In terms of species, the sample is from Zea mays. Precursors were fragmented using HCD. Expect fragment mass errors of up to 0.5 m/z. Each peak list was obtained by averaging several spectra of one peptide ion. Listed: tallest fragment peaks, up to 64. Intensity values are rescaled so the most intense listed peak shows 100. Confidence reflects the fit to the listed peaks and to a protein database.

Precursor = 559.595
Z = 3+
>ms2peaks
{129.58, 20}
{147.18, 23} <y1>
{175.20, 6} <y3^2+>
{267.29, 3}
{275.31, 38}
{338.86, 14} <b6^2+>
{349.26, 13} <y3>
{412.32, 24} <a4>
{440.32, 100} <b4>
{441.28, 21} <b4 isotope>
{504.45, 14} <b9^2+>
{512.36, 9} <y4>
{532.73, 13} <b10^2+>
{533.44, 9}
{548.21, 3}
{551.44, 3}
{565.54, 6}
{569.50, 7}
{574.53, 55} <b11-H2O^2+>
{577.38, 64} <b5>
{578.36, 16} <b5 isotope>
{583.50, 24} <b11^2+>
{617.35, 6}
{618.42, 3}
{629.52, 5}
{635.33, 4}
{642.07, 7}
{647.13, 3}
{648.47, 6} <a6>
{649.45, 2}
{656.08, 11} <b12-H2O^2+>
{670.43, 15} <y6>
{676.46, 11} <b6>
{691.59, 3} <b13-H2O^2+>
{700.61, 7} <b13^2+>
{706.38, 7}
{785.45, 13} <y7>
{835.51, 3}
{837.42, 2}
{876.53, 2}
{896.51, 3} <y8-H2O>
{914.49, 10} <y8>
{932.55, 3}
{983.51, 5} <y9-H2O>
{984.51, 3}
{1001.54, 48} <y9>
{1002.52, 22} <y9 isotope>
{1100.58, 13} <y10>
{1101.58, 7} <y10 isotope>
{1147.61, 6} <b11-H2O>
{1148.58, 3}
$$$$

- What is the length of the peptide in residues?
  It has 15 residues.

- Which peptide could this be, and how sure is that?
  RDPAHVSEDGTYAMK 0.99

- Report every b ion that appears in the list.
  b4, b5, b6, b9, b10, b11 and b13.

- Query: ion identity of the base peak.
  The annotation at m/z 440.32 is b4, which stands for the first 4 residues (RDPA), charge 1+.